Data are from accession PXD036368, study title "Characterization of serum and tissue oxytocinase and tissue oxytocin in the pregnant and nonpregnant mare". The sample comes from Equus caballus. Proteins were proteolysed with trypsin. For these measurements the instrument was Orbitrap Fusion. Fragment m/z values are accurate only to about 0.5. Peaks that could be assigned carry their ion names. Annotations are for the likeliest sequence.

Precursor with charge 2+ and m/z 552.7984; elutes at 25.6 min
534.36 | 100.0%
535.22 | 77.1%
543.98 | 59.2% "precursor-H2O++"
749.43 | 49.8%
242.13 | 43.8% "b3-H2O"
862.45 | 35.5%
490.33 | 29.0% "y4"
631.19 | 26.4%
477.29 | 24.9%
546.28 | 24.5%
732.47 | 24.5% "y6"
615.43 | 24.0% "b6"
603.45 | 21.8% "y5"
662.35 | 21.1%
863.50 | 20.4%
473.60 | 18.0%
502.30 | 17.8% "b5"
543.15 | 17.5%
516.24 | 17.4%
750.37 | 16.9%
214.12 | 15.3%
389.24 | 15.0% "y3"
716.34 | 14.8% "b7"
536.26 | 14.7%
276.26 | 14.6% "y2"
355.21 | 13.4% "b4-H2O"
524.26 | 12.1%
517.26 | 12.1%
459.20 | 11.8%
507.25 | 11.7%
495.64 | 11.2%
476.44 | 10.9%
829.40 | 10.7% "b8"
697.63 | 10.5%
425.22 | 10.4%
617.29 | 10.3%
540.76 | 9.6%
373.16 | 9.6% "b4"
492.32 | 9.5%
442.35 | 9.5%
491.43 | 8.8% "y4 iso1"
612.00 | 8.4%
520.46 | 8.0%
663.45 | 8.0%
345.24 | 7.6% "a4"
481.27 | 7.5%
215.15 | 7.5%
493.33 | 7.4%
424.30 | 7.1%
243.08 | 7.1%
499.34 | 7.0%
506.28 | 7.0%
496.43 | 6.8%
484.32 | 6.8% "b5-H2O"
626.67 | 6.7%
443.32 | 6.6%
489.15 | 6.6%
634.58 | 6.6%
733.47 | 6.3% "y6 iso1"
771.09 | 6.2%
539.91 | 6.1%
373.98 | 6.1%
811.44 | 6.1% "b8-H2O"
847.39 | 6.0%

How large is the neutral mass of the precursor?
Taking the proton mass 1.00728 off the m/z and then multiplying by 2 gives 1103.582 Da.

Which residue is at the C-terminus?
R, that is, arginine.

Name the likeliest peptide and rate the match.
GSDLEITLTR
Estimated probability: 99%

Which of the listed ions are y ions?
y2, y3, y4, y5 and y6.

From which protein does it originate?
Isoleucine--tRNA ligase, cytoplasmic (IARS1, A0A5F5PJ23), residues 1255 to 1264 (not unique: other genes encoding it, 1).

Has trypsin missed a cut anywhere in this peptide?
Zero missed sites.